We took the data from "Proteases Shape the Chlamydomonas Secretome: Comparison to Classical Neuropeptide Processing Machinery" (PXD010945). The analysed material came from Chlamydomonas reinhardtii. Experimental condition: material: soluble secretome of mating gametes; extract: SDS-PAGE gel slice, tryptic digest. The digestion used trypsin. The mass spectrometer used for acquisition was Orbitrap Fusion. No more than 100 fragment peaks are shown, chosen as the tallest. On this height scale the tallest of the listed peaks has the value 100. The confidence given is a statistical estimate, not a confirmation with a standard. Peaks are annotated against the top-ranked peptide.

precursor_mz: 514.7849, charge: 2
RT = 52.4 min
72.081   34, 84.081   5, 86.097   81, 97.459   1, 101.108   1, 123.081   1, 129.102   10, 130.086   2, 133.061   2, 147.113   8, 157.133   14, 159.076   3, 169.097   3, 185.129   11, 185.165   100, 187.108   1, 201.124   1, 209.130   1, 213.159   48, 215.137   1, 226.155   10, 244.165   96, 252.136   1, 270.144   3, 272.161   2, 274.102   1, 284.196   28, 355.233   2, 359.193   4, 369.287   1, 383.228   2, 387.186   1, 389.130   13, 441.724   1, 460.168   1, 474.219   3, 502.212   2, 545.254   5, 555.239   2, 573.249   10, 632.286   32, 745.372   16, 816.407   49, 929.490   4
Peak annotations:
- 72.081: V immonium
- 84.081: K-17 immonium
- 86.097: L/I immonium
- 101.108: K immonium
- 129.102: y(1)-18
- 130.086: y(1)-17
- 147.113: y(1)
- 157.133: IA-28 internal
- 159.076: SA internal
- 185.129: IA internal
- 185.165: a(2)
- 201.124: IS internal
- 213.159: b(2)
- 226.155: y(2)-18
- 244.165: y(2)
- 272.161: AIS internal
- 274.102: SAD internal
- 284.196: b(3)
- 359.193: y(3)
- 387.186: ISAD internal
- 389.130: SADD internal
- 474.219: y(4)
- 545.254: y(5)
- 632.286: y(6)
- 745.372: y(7)
- 816.407: y(8)
- 929.490: y(9)
Sequence: VIAISADDPK, 99%
Modifications: none
Chemical formula: C45H77N11O16
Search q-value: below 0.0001
Observed mass: 1027.555 Da
Stretches of unproven order: none